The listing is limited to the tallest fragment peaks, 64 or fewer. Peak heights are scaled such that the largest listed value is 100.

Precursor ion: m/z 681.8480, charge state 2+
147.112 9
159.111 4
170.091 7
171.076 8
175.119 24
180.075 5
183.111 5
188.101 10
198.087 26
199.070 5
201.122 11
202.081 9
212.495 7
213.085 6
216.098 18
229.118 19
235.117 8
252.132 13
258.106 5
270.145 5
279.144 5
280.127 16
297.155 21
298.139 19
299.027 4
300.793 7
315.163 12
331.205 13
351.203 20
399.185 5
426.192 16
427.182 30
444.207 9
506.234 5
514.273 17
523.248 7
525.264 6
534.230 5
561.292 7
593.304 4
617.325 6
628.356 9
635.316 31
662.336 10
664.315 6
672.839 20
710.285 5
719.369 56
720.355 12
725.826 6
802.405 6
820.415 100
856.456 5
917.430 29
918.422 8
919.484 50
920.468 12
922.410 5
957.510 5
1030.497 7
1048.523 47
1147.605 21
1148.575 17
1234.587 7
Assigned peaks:
175.119 → y1 +R
331.205 → y3 +GV
561.292 → y5 +TE
662.336 → y6 +T
719.369 → y7 +G
820.415 → y8 +T
919.484 → y9 +V
1048.523 → y10 +E
1147.605 → y11 +V
216.098 → b2 +QS
315.163 → b3 +V
444.207 → b4 +E
802.405 → b8
1030.497 → y10-H2O
198.087 → b2-H2O
199.070 → b2-NH3
297.155 → b3-H2O
298.139 → b3-NH3
426.192 → b4-H2O
427.182 → b4-NH3
525.264 → b5-H2O
188.101 → a2
672.839 → precursor-H2O++
183.111 → int VT-H2O
201.122 → int VT
229.118 → int VE
Peptide matches:
  QSVEVTGTTEGVR [firm, 99%]
Formula: C55H95N17O23
Bonds covered: 9 of 12
From protein: Long-chain-fatty-acid--CoA ligase 1 (Acsl1, P18163)
Peptide ends: one end was not made by the enzyme
Stretches of unproven order: Q1-S2, T9-E10, G11-V12

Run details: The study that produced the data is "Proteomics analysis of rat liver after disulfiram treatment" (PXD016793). The material is from Rattus norvegicus. Conditions of this sample: strain: Sprague-Dawley; material: liver; treatment: disulfiram; dose: 100 mg/kg body weight; medium: standard diet; time: 12 weeks. The protein sample was treated with trypsin for digestion. Instrument: Q Exactive, HCD.